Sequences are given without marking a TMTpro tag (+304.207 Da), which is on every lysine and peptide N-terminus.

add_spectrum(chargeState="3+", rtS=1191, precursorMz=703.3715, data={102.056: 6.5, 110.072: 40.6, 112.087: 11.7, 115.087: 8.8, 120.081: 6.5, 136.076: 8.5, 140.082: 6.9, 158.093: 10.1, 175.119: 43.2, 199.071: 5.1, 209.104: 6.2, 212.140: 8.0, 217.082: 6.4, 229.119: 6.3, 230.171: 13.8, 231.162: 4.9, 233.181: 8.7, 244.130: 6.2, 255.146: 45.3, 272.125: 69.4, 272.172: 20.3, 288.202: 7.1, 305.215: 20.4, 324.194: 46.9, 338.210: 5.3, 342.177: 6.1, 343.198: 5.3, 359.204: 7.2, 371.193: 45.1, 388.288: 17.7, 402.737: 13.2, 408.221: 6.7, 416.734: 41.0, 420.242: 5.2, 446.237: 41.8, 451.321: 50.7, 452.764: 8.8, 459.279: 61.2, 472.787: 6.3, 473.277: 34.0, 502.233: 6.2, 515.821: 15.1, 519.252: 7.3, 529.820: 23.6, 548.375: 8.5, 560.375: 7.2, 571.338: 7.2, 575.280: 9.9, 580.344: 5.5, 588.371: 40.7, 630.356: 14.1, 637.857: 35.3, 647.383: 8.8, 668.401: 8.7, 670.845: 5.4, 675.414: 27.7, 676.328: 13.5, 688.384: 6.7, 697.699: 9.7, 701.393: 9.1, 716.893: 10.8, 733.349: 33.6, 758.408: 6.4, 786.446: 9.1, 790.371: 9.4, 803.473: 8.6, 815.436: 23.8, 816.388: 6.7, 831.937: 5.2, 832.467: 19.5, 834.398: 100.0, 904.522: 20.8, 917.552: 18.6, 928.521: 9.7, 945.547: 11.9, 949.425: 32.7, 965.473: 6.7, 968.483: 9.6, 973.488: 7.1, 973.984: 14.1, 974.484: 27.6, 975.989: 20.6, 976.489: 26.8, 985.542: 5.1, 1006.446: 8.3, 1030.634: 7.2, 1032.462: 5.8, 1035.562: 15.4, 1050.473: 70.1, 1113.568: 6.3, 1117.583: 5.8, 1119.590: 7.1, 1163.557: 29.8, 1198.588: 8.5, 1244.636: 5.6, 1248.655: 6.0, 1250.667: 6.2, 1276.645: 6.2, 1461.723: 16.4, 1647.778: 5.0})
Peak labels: 102.056 Imm-E; 112.087 Imm-R-NH3; 158.093 y1-NH3+; 175.119 y1+; 199.071 int(TD-H2O); 217.082 int(TD); 231.162 b1++; 255.146 y2-NH3+; 272.125 int(SSP); 272.172 y2+; 305.215 cleaved tag; 324.194 b3++; 342.177 y3-NH3+; 359.204 y3+; 408.221 b5-NH3++; 416.734 b5++; 446.237 y4+; 473.277 b6++; 529.820 b7++; 571.338 b8-H2O++; 575.280 y5+; 580.344 b8++; 630.356 b3-NH3+; 637.857 b9++; 647.383 b3+; 676.328 y6+; 688.384 b10++; 697.699 precursor-NH3+++; 701.393 b4-NH3+; 716.893 b11++; 733.349 y7+; 758.408 b12-H2O++; 815.436 b5-NH3+; 816.388 y8-H2O+; 831.937 b13++; 832.467 b5+; 834.398 y8+; 917.552 a6+; 928.521 b6-NH3+; 945.547 b6+; 949.425 y9+; 1032.462 y10-H2O+; 1050.473 y10+; 1163.557 y11+; 1276.645 y12+; 1461.723 y14+; 1647.778 y16+
Assignment: RADANLLTDTGTESSPR [high, 99%]
Mods: only the fixed ones; Monoisotopic mass: 2107.0830 Da; Error: +4.6 ppm; Explained intensity: 58%; Source protein: Exosome complex component RRP46 (Exosc5, Q9CRA8); Protein's organism: Mus musculus; Measured neutral mass: 2107.093 Da

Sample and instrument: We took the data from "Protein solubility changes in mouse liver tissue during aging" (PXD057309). The sample was prepared from Mus musculus. The sample: run type: fraction series; material: liver; fraction: 22. The proteins had been digested by trypsin. The measurements used Orbitrap Exploris 480 as the mass spectrometer and HCD for fragmentation.